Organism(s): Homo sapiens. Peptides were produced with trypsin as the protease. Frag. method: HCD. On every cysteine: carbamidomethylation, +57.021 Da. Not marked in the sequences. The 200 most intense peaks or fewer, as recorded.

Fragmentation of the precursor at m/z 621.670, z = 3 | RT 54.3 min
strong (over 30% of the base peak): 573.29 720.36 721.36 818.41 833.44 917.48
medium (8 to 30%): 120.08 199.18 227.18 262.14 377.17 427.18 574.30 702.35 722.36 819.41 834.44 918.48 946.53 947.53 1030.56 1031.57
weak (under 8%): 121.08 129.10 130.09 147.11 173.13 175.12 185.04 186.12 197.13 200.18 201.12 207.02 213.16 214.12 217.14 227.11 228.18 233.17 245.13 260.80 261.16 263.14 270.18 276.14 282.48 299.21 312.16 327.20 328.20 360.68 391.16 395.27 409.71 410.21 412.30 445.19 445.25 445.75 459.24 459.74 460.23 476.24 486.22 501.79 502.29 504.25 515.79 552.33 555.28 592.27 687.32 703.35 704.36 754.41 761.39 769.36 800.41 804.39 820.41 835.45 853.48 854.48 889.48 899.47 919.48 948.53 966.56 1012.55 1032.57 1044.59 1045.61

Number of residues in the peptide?
It has 17 residues.

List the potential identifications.
M[Oxidation]KDLSLGGVLLFPVDDK
ID confidence: near certain, 99%

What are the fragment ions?
147.11 y1; 262.14 y2; 377.17 y3; 476.24 y4; 573.29 y5; 720.36 y6; 360.68 y6++; 833.44 y7; 946.53 y8; 276.14 b2; 391.16 b3; 504.25 b4; 704.36 b6; 761.39 b7; 818.41 b8; 409.71 b8++; 917.48 b9; 459.24 b9++; 1030.56 b10; 515.79 b10++; 129.10 y1-H2O; 130.09 y1-NH3; 555.28 y5-H2O; 702.35 y6-H2O; 754.41 b8-CH4SO; 853.48 b9-CH4SO; 899.47 b9-H2O; 966.56 b10-CH4SO; 1012.55 b10-H2O; 889.48 a9; 173.13 LS-CO internal; 197.13 PV internal; 199.18 LL-CO internal; 201.12 LS internal; 213.16 VL internal; 214.12 GGV internal; 217.14 FP-CO internal; 227.18 LL internal; 233.17 LF-CO internal; 245.13 FP internal; 261.16 LF internal; 270.18 GVL internal; 312.16 PVD internal; 327.20 LGGV internal; 427.18 PVDD internal; 120.08 immonium F; 121.08 immonium F M+1; 200.18 LL-CO internal M+1; 228.18 LL internal M+1; 263.14 y2 M+1; 410.21 b8++ M+1; 459.74 b9++ M+1; 574.30 y5 M+1; 703.35 y6-H2O M+1; 721.36 y6 M+1; 722.36 y6 M+2; 819.41 b8 M+1; 820.41 b8 M+2; 834.44 y7 M+1; 835.45 y7 M+2; 854.48 b9-CH4SO M+1; 918.48 b9 M+1; 919.48 b9 M+2; 947.53 y8 M+1; 948.53 y8 M+2; 1031.57 b10 M+1; 1032.57 b10 M+2

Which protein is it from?
Chromodomain-helicase-DNA-binding protein 1-like (CHD1L, Q86WJ1), residues 772 to 788.

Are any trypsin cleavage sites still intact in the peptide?
The peptide has 1, after K2.